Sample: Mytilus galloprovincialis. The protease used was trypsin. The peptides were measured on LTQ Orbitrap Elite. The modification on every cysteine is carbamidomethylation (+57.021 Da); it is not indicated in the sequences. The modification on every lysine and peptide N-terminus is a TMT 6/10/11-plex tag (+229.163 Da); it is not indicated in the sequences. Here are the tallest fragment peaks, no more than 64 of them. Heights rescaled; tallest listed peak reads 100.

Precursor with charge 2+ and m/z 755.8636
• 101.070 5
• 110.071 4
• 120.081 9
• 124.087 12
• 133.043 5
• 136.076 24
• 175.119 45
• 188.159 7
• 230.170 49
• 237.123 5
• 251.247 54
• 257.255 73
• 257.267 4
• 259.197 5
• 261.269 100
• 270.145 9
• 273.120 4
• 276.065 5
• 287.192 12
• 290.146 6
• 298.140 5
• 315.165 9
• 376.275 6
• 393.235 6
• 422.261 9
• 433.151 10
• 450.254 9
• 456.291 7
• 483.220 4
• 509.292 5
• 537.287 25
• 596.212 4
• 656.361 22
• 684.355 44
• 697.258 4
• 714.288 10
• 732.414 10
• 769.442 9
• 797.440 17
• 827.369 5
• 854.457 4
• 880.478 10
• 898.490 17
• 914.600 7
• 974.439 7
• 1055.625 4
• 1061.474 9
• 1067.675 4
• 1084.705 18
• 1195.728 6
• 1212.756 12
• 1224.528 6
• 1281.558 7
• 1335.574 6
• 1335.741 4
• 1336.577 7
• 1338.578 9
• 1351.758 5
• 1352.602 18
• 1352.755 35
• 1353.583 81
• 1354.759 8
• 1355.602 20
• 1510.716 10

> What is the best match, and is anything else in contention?
  GYSFITYCDR (99%)

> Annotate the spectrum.
175.119 is y1 +R, 290.146 is y2 +D, 714.288 is y5 +TYC, 827.369 is y6 +I, 974.439 is y7 +F, 1061.474 is y8 +S, 1224.528 is y9 +Y, 287.192 is b1 +G, 450.254 is b2 +Y, 537.287 is b3 +S, 684.355 is b4 +F, 797.440 is b5 +I, 898.490 is b6 +T, 273.120 is y2-NH3, 433.151 is y3-NH3, 596.212 is y4-NH3, 697.258 is y5-NH3, 880.478 is b6-H2O, 259.197 is a1, 422.261 is a2, 509.292 is a3, 656.361 is a4, 769.442 is a5, 1510.716 is prec, 120.081 is imm. F, 133.043 is imm. C(cam), 136.076 is imm. Y, 230.170 is tag ion

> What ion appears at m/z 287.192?
The peak at m/z 287.192 is the ion b1, which here means the first residue (G), charge 1+.

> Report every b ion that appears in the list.
b1, b2, b3, b4, b5 and b6.